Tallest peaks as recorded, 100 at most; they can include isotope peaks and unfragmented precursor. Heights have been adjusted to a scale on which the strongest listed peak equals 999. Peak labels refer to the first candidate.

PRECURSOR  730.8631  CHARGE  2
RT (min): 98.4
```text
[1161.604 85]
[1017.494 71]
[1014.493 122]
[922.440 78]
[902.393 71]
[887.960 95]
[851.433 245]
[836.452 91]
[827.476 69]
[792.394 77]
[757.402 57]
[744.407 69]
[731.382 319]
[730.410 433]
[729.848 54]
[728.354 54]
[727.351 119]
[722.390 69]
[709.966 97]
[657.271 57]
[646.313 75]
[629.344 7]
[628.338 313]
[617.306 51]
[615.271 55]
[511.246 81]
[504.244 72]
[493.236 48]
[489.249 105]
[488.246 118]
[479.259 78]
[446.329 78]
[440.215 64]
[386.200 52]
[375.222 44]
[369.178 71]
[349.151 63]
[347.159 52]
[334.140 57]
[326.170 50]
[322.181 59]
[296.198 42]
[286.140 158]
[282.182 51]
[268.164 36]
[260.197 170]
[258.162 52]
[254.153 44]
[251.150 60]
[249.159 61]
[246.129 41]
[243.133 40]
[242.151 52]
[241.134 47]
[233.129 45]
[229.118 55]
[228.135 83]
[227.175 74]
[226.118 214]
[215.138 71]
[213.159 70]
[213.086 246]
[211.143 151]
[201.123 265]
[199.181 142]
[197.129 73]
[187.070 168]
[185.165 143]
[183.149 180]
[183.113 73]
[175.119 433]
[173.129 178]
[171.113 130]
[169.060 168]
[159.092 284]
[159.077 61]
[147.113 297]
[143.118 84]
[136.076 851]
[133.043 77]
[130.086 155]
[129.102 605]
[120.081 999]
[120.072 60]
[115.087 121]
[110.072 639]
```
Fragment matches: 175.119 is y1; 504.244 is y5; 851.433 is y8; 187.070 is b2; 334.140 is b3; 1014.493 is b9; 169.060 is b2-H2O; 159.077 is a2; 120.081 is imm(F); 136.076 is imm(Y)
Interpretation: EGFIYFSLGSNAR, probability 99%
Explained intensity: 27%
Bond coverage: 6 of 12
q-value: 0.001
Species: Apis mellifera

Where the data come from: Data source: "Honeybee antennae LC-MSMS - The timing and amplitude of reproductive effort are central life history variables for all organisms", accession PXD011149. Taxon: Apis mellifera. For digestion, trypsin was used. Measurements were performed with Q Exactive as the instrument.